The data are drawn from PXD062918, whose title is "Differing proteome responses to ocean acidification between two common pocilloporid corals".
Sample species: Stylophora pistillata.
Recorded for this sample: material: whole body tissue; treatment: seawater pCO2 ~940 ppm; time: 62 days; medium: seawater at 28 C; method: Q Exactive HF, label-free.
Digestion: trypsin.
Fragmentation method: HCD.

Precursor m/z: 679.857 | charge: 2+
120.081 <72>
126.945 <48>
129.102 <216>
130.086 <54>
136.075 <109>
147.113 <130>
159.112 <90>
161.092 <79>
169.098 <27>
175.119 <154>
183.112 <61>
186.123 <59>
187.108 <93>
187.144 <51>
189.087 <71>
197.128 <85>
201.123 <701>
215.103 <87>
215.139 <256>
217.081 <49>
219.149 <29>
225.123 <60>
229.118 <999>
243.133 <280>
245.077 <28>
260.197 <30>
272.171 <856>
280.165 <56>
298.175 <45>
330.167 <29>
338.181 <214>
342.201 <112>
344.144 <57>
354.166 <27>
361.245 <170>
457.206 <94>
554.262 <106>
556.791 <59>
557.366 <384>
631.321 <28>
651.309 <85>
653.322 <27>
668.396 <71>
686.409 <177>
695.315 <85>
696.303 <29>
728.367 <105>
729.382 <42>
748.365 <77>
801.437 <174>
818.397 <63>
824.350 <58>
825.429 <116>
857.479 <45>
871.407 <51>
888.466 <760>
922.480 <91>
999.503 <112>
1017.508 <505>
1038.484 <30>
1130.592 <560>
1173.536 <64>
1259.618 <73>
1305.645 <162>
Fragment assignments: 147.113 -> y1 +K, 260.197 -> y2 +I, 361.245 -> y3 +T, 557.366 -> y5 +PV, 686.409 -> y6 +E, 801.437 -> y7 +D, 888.466 -> y8 +S, 1017.508 -> y9 +E, 1130.592 -> y10 +L, 229.118 -> b2 +VE, 342.201 -> b3 +L, 129.102 -> y1-H2O, 130.086 -> y1-NH3, 668.396 -> y6-H2O, 999.503 -> y9-H2O, 556.791 -> y10-H2O^2, 201.123 -> a2, 187.144 -> int TI-CO, 189.087 -> int ES-CO, 197.128 -> int PV, 215.139 -> int TI, 217.081 -> int ES, 225.123 -> int EL-H2O, 243.133 -> int EL, 245.077 -> int DE, 280.165 -> int PVT-H2O, 298.175 -> int PVT, 330.167 -> int LES
Likeliest peptide: VELESDEPVTIK
Probability correct: 0.99
PTMs: none | Calculated mass: 1357.6977 Da | Matched intensity: 64% | Protein match: Alpha-adducin (Add1, A0A2B4SGI5) | Location: 444-455 | Species: Stylophora pistillata | Observed mass: 1357.699 Da | Residues the ladder does not order: V1-E2, P8-V9